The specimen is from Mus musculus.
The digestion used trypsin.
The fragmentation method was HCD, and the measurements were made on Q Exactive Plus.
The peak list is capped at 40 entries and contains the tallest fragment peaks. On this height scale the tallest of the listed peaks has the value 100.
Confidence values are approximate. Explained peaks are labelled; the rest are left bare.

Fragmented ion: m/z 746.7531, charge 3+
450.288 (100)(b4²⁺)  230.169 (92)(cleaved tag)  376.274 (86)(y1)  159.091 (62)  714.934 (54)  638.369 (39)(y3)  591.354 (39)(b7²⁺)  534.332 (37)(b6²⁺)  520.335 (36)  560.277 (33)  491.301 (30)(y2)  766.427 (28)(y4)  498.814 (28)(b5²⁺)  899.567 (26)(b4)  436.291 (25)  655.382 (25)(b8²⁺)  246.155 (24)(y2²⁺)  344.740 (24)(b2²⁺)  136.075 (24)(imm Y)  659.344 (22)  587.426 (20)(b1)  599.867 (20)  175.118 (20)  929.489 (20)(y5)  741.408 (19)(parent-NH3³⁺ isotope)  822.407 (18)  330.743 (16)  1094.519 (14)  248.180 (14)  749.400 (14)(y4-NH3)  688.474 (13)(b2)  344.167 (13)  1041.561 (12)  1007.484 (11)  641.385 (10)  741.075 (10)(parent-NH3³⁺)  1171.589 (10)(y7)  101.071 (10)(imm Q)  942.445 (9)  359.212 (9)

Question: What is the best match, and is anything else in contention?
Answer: [TMT6plex]-K[TMT6plex]TPNPANQYQFDK[TMT6plex], secure, 99%